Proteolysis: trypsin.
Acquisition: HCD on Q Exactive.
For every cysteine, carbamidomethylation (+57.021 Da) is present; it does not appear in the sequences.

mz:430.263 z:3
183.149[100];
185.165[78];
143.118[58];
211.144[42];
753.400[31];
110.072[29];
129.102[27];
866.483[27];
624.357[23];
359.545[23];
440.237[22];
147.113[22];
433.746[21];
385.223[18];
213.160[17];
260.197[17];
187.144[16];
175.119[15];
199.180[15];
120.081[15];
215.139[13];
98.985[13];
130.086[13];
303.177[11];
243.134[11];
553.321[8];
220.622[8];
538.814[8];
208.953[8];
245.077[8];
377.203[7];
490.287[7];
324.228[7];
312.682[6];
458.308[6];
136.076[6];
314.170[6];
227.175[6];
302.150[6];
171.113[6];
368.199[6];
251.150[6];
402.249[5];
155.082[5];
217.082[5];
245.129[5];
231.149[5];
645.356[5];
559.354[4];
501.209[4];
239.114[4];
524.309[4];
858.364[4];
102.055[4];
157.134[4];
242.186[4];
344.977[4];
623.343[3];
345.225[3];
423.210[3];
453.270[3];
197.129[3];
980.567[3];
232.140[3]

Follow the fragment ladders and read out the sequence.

The precursor is at m/z 430.263, its charge is 3+, and its neutral mass is 1287.767 Da.

y ions read from the C-terminal end; the starting point is water plus a proton (19.018):
y1 175.119: +156.101 = R
y2 303.177: +128.058 = Q
y3 440.237: +137.060 = H
y4 553.321: +113.084 = L/I
y5 624.357: +71.036 = A
y6 753.400: +129.043 = E
y7 866.483: +113.083 = L/I
Subtract the last y ion from the whole peptide (MH+): 422.29 = a stretch of undetermined residues

Reading, N- to C-terminus: <gap 422.29>LEALHQR (unresolved stretches are given as masses). Leu and Ile weigh the same, so both are written L.

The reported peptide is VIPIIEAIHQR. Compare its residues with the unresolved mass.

The gap of 422.29 is VIPI, calculated 422.289.
Whole peptide: calculated 1287.766 Da, measured 1287.767.

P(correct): 0.99
Peak annotations:
- 175.119: y1+
- 303.177: y2+
- 440.237: y3+
- 220.622: y3++
- 553.321: y4+
- 624.357: y5+
- 312.682: y5++
- 753.400: y6+
- 377.203: y6++
- 866.483: y7+
- 433.746: y7++
- 490.287: y8++
- 538.814: y9++
- 359.545: y9+++
- 213.160: b2+
- 423.210: y3-NH3+
- 368.199: y6-H2O++
- 185.165: a2+
- 314.170: internal IEA
- 324.228: internal IPI
- 453.270: internal PIIE
- 524.309: internal PIIEA
- 102.055: Imm-E
- 110.072: Imm-H